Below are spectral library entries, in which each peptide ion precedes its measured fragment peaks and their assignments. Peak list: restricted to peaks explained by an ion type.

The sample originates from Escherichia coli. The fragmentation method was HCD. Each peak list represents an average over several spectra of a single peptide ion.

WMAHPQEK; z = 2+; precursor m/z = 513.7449
501.267|999 (y4)
159.092|660 (Imm-W)
129.103|445 (y1-H2O)
226.119|292 (internal-PQ)
147.113|272 (y1)
709.362|237 (y6)
505.237|218 (p-NH3++)
290.131|212 (a2)
130.086|212 (y1-NH3)
355.159|176 (internal-PQE)
209.106|173 (internal-AH)
840.403|155 (y7)
276.155|117 (y2)
258.146|116 (y2-H2O)
242.130|114 (y4-H2O++)
620.318|108 (y5-H2O)
318.128|91 (b2)
638.326|85 (y5)
387.191|69 (y3-NH3)
340.144|67 (internal-MAH)
181.108|65 (internal-AH-CO)
404.216|55 (y3)
386.205|54 (y3-H2O)
863.345|54 (b7-NH3)
483.257|49 (y4-H2O)
Reliability: very strong, 99%

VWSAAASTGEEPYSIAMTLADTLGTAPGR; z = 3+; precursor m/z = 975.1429
558.300|999 (y6)
329.193|964 (y3)
958.496|904 (y10)
887.459|621 (y9)
772.437|474 (y8)
400.230|472 (y4)
1487.816|340 (y15)
1172.630|335 (y12)
1071.588|313 (y11)
501.281|310 (y5)
1089.490|296 (b11)
1374.704|295 (y14)
1303.673|293 (y13)
671.387|236 (y7)
754.437|231 (y8-H2O)
586.296|216 (b6)
940.485|202 (y10-H2O)
1072.605|179 (y11 iso1)
515.264|157 (b5)
312.166|147 (y3-NH3)
286.156|141 (b2)
Reliability: very strong, 99%

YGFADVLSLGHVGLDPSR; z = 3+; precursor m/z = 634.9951
136.076|999 (Imm-Y)
359.203|962 (y3)
175.119|232 (y1)
644.336|229 (y6)
937.485|183 (y9)
221.092|176 (b2)
743.401|134 (y7)
1137.600|124 (y11)
191.118|104 (internal-FA-CO)
177.102|99 (internal-GF-CO)
187.107|93 (internal-DV-CO)
334.142|90 (internal-FAD)
193.097|86 (a2)
195.088|77 (internal-GH)
341.190|71 (y3-H2O)
205.097|67 (internal-GF)
219.113|66 (internal-FA)
215.103|65 (internal-DV)
342.174|63 (y3-NH3)
1050.572|59 (y10)
1250.684|58 (y12)
368.160|58 (b3)
880.461|58 (y8)
625.845|53 (y12++)
185.165|51 (internal-VL-CO)
569.303|44 (y11++)
440.735|42 (y8++)
395.204|41 (internal-SLGH)
469.247|41 (y9++)
474.230|39 (y4)
213.160|38 (internal-VL)
167.093|38 (internal-GH-CO)
237.135|35 (internal-HV)
258.145|34 (internal-SLG)
391.159|33 (internal-GFAD)
308.171|33 (internal-LGH)
229.117|33 (internal-LD)
276.133|31 (internal-GFA)
158.093|30 (y1-NH3)
209.140|29 (internal-HV-CO)
Reliability: very strong, 99%

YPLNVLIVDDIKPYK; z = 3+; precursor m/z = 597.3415
407.229|999 (y3)
136.076|935 (Imm-Y)
878.462|812 (y7)
977.531|734 (y8)
129.102|691 (y1-H2O)
700.402|499 (b6)
587.319|480 (b5)
424.255|455 (internal-PLNV)
537.340|388 (internal-PLNVL)
325.186|382 (internal-PLN)
183.149|369 (internal-PL-CO)
233.128|357 (a2)
1090.615|348 (y9)
261.123|328 (b2)
535.325|307 (y4)
228.134|260 (internal-LN)
763.435|257 (y6)
147.113|246 (y1)
648.408|233 (y5)
211.144|229 (internal-PL)
813.490|218 (b7)
1203.698|213 (y10)
650.427|212 (internal-PLNVLI)
330.129|203 (internal-VDD)
186.124|200 (internal-NV-CO)
489.267|198 (y8++)
542.987|194 (y14+++)
559.324|182 (a5)
214.119|175 (internal-NV)
683.377|162 (b6-NH3)
130.086|159 (y1-NH3)
187.108|150 (internal-VD-CO)
488.249|145 (b4)
310.177|139 (y2)
199.181|132 (internal-LI-CO)
672.408|127 (a6)
324.708|121 (y5++)
201.123|120 (internal-DI-CO)
439.734|120 (y7++)
389.218|118 (y3-H2O)
570.293|108 (b5-NH3)
215.103|103 (internal-VD)
268.166|102 (y4++)
796.460|95 (b7-NH3)
545.809|95 (y9++)
227.176|87 (internal-LI)
382.221|87 (y6++)
860.449|68 (y7-H2O)
229.118|66 (internal-DI)
Reliability: very strong, 99%

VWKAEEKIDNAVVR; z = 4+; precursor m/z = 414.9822
274.188|999 (y2)
622.334|659 (y11++)
373.256|650 (y3)
175.119|581 (y1)
159.092|430 (Imm-W)
673.360|271 (y6)
686.378|257 (y12++)
444.292|247 (y4)
558.336|197 (y5)
786.446|195 (y7)
519.953|183 (y13+++)
522.295|178 (y9++)
550.293|174 (b9++)
457.924|152 (y12+++)
457.775|150 (y8++)
286.154|132 (b2)
258.163|117 (a2)
257.159|102 (y2-NH3)
201.087|94 (internal-AE)
158.092|88 (y1-NH3)
102.055|70 (Imm-E)
Reliability: very strong, 99%